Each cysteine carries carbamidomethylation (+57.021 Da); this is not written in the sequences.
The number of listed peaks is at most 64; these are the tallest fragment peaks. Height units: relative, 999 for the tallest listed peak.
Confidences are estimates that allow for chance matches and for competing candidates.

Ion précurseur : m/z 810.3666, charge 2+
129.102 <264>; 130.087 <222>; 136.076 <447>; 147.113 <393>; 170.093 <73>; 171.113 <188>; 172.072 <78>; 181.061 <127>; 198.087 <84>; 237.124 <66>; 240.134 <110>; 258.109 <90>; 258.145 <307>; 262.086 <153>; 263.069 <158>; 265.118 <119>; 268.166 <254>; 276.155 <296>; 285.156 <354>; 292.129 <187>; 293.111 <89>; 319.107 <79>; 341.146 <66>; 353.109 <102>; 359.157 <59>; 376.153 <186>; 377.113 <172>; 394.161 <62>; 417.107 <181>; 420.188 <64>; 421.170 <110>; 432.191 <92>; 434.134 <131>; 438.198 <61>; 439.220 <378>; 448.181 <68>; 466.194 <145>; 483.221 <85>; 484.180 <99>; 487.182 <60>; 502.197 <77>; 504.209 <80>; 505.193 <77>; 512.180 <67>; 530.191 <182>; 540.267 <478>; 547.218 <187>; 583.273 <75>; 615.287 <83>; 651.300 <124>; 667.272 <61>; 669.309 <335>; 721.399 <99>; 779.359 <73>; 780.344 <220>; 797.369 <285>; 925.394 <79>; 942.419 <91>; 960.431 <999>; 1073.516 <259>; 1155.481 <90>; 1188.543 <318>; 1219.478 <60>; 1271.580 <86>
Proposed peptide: LGNM(+15.99)DIYQETYEK - 99%
PTMs: oxidation on M4; Molecular formula: C70H106N16O26S; Monoisotopic mass: 1618.7185 Da; Error: +0.1 ppm; Matched intensity: 79%; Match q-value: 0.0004; Measured neutral mass: 1618.719 Da; Residues whose order the peaks leave open: L1-G2
Peaks accounted for: 129.102 is y1-H2O; 130.087 is y1-NH3; 136.076 is Y immonium; 147.113 is y1; 171.113 is b2; 172.072 is int. GN; 237.124 is int. TY-CO; 258.109 is int. QE; 258.145 is y2-H2O; 262.086 is int. NM(+15.99); 263.069 is int. M(+15.99)D; 265.118 is int. TY; 276.155 is y2; 285.156 is b3; 292.129 is int. YQ; 293.111 is int. YE; 319.107 is int. GNM(+15.99); 341.146 is int. QET-H2O; 359.157 is int. QET; 376.153 is int. M(+15.99)DI; 377.113 is int. NM(+15.99)D; 394.161 is int. ETY; 421.170 is int. YQE; 432.191 is b4; 434.134 is int. GNM(+15.99)D; 439.220 is y3; 483.221 is b5-CH4SO; 530.191 is b5-NH3; 540.267 is y4; 547.218 is b5; 651.300 is y5-H2O; 669.309 is y5; 779.359 is y6-H2O; 780.344 is y6-NH3; 797.369 is y6; 942.419 is y7-H2O; 960.431 is y7; 1073.516 is y8; 1188.543 is y9; 1271.580 is y10-CH4SO

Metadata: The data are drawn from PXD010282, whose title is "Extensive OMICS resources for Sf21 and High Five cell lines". The study covers Spodoptera frugiperda and Trichoplusia ni. Conditions of this sample: strain: Sf21; material: cells; extract: tryptic peptides, high pH reversed-phase prefractionated; method: MaxQuant Andromeda peak list, HCD FTMS. The protein sample was treated with trypsin for digestion. Fragments with a clear isotope pattern were recalculated as singly charged ions.